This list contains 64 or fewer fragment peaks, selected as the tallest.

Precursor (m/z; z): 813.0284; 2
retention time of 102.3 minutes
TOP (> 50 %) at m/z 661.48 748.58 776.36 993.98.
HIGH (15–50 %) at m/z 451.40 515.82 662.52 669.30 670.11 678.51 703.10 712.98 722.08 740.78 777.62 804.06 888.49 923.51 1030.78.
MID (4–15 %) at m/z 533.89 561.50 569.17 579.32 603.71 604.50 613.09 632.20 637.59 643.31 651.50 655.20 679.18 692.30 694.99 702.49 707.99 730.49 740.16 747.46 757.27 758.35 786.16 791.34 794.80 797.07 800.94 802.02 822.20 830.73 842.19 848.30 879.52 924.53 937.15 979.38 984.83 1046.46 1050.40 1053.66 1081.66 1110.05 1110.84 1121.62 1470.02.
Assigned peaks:
451.40	y1
579.32	y2
692.30	y3
1046.46	b7
888.49	y5-H2O
804.06	precursor-H2O++
First choice: [TMTpro]-SILTTLIQK[TMTpro] [fairly high]
Mods: a TMTpro tag on the N-terminus and a TMTpro tag on K9 | Theoretical neutral mass: 1624.0420 Da | Error: +0.1 ppm | Intensity explained: 10% | Source protein: Nesprin-2 (SYNE2, Q8WXH0)

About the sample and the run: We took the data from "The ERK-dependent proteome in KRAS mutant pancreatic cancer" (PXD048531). Sample: Homo sapiens. Urea lysis, reduction/alkylation, LysC/trypsin digestion, TMTpro 16-plex labelling, high-pH RP fractionation (24 proteome fractions; Fe-NTA then TiO2 phosphoenrichment), nanoLC C18 120 min on Orbitrap Fusion Lumos, SPS-MS3 for proteome, HCD MS2 for phosphoproteome. Experimental condition: material: cultured cells; health: pancreatic ductal adenocarcinoma (KRAS mutant); extract: total peptides (global proteome); multiplexed conditions: SCH772984 1 uM vs vehicle (DMSO), 1 h and 24 h; fraction: 15. The protein sample was treated with trypsin for digestion. Acquisition details: instrument Orbitrap Fusion Lumos, fragmentation CID. The fragment scans are low resolution (about ±0.5 m/z).